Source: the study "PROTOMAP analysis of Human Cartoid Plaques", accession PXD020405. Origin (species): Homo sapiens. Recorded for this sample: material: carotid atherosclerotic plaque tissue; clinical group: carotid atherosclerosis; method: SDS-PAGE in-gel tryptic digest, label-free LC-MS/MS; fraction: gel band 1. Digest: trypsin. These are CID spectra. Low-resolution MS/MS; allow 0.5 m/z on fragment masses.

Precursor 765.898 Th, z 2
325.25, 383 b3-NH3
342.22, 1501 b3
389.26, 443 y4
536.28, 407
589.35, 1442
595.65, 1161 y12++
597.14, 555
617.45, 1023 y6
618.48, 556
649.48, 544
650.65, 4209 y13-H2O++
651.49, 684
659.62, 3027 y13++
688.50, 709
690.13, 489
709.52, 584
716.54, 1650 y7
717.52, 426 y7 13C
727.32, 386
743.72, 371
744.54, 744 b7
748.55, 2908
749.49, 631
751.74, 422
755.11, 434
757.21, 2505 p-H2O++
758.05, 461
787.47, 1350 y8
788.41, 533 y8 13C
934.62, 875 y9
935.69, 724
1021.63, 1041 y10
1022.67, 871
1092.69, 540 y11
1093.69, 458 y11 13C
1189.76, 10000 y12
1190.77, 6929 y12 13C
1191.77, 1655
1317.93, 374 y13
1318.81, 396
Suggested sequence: VNQPASFAVS(+27.99)LNGAK (70%)
Precursor neutral mass: 1529.781 Da